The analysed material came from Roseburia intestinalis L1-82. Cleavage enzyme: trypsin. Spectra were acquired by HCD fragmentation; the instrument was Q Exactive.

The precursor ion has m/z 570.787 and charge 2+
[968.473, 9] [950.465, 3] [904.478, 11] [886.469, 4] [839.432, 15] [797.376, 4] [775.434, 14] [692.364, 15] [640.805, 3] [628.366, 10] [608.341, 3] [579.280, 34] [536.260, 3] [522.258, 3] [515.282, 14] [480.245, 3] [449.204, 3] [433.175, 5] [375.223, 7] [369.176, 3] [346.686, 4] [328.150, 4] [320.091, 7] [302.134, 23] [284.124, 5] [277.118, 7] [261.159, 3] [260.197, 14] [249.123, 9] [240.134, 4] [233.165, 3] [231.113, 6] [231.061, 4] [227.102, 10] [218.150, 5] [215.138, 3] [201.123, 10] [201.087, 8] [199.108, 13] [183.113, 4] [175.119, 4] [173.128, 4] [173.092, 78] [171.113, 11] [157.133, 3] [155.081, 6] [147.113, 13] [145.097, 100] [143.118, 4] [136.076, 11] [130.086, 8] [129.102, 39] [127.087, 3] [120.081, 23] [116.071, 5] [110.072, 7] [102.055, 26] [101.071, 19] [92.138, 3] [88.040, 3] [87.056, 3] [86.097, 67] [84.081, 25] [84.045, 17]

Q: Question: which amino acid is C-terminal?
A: It is lysine (K).

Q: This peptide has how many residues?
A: Length: 10 residues.

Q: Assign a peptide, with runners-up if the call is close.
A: TAEFLGM(ox)DLK
Conf.: confident

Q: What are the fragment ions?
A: a2 at 145.097, b2 at 173.092, L/I immonium at 86.097, y1-H2O at 129.102, y5 at 579.280, E immonium at 102.055, K-NH3 immonium at 84.081, F immonium at 120.081, b3 at 302.134, E-H2O immonium at 84.045, y6 at 692.364, y7 at 839.432, y5-CH4SO at 515.282, y2 at 260.197, y7-CH4SO at 775.434, y1 at 147.113, y8-CH4SO at 904.478, internal LG at 171.113, y6-CH4SO at 628.366, y8 at 968.473, internal EF-CO at 249.123, internal AE at 201.087, y1-NH3 at 130.086, internal EF at 277.118, internal GM(ox)D at 320.091, y3 at 375.223, b2-H2O at 155.081, b3-H2O at 284.124, internal LGM(ox)D at 433.175, internal LG-CO at 143.118, y6++ at 346.686, b4 at 449.204, internal FL-CO at 233.165, internal FL at 261.159, D immonium at 88.040, y4 at 522.258, y8-H2O at 950.465

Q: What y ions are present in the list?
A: y1, y2, y3, y4, y5, y6, y7 and y8.

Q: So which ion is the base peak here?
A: m/z 145.097 is labelled a2, which refers to the first 2 residues (TA), charge 1+, minus CO.